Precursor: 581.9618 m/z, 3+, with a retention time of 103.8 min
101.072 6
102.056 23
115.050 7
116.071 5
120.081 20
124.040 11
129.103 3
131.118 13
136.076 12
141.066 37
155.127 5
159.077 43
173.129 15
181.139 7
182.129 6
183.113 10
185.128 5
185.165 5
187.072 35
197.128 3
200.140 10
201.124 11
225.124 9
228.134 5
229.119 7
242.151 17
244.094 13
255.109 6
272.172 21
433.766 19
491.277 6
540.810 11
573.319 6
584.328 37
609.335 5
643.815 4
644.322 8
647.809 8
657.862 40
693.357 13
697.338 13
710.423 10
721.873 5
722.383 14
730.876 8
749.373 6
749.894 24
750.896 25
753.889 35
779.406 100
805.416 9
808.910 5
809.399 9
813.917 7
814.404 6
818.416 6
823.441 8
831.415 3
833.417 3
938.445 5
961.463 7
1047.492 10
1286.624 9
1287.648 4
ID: GEGGEFSVDRPIIDRP (almost certain)
Mods: none
Calculated mass: 1742.8588 Da
Precursor mass error: +2.8 ppm
Cleavages seen: 11 of 15
Protein match: SERPINE1 mRNA-binding protein 1 (SERBP1, Q8NC51)
Protein positions: 146-161
Peak labels:
101.072 6 n/a
102.056 23 E immonium
115.050 7 GG internal
116.071 5 y1+
120.081 20 F immonium
124.040 11 n/a
129.103 3 n/a
131.118 13 n/a
136.076 12 n/a
141.066 37 n/a
155.127 5 n/a
159.077 43 a2+
173.129 15 n/a
181.139 7 n/a
182.129 6 n/a
183.113 10 n/a
185.128 5 n/a
185.165 5 n/a
187.072 35 b2+
197.128 3 n/a
200.140 10 n/a
201.124 11 ID-CO internal
225.124 9 n/a
228.134 5 n/a
229.119 7 ID internal
242.151 17 n/a
244.094 13 b3+
255.109 6 n/a
272.172 21 y2+
433.766 19 y7++
491.277 6 y8++
540.810 11 y9++
573.319 6 n/a
584.328 37 y10++
609.335 5 n/a
643.815 4 n/a
644.322 8 n/a
647.809 8 n/a
657.862 40 y11++
693.357 13 n/a
697.338 13 n/a
710.423 10 y6+
721.873 5 n/a
722.383 14 y12++
730.876 8 n/a
749.373 6 n/a
749.894 24 n/a
750.896 25 y13++
753.889 35 n/a
779.406 100 y14++
805.416 9 n/a
808.910 5 n/a
809.399 9 n/a
813.917 7 n/a
814.404 6 n/a
818.416 6 n/a
823.441 8 n/a
831.415 3 n/a
833.417 3 n/a
938.445 5 n/a
961.463 7 n/a
1047.492 10 n/a
1286.624 9 n/a
1287.648 4 n/a

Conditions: The sample originates from Homo sapiens. Sample conditions: material: cultured cells; method: SILAC triplex (light, medium, heavy), Q Exactive HCD DDA; mixed cell types: embryonic stem cells, embryonic stem cell-derived MSC, bone marrow-derived MSC; extract: chromatin-bound protein fraction; fraction: 1. Fragmentation method: HCD.